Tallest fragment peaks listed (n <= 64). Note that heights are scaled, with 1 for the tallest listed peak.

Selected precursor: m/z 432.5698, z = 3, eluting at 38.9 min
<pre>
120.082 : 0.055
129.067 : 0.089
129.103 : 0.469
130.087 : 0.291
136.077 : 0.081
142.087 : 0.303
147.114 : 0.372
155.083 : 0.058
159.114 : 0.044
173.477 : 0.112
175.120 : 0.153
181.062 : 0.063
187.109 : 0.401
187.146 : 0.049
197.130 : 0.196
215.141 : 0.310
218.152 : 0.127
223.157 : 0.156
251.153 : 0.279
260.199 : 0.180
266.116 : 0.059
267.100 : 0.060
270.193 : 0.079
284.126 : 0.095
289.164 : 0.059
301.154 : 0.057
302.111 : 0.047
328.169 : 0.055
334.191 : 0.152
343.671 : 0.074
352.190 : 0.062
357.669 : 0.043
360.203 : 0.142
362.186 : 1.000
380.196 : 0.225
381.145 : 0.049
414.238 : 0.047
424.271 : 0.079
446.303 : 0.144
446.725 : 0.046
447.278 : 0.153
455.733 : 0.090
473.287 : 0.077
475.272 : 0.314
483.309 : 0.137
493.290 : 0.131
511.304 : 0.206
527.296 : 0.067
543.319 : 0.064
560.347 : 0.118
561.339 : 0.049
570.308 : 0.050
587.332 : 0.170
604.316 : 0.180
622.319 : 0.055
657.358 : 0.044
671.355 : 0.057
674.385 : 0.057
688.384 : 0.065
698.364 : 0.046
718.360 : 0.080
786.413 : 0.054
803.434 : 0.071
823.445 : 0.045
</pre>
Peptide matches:
* EIHLENNK(+58.01)LK, medium
Observed mass: 1294.688 Da
Assignments:
129.103 y1-H2O
130.087 y1-NH3
147.114 y1
215.141 a2
223.157 internal IH-CO
251.153 internal IH
260.199 y2
301.154 internal NK(+58.01)
362.186 b3-H2O
380.196 b3
414.238 internal NK(+58.01)L
446.303 y3
475.272 b4-H2O
493.290 b4
527.296 y8(2+)
543.319 y4-NH3
560.347 y4
604.316 b5-H2O
622.319 b5
657.358 y5-NH3
674.385 y5
718.360 b6-H2O
786.413 y6-NH3
803.434 y6

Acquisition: The sample was sourced from Sus scrofa. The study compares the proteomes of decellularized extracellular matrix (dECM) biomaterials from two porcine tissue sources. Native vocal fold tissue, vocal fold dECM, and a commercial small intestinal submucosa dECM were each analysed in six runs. Sample details: material: small intestinal submucosa; treatment: decellularized (commercial). Digested with trypsin. Measured on Orbitrap Fusion.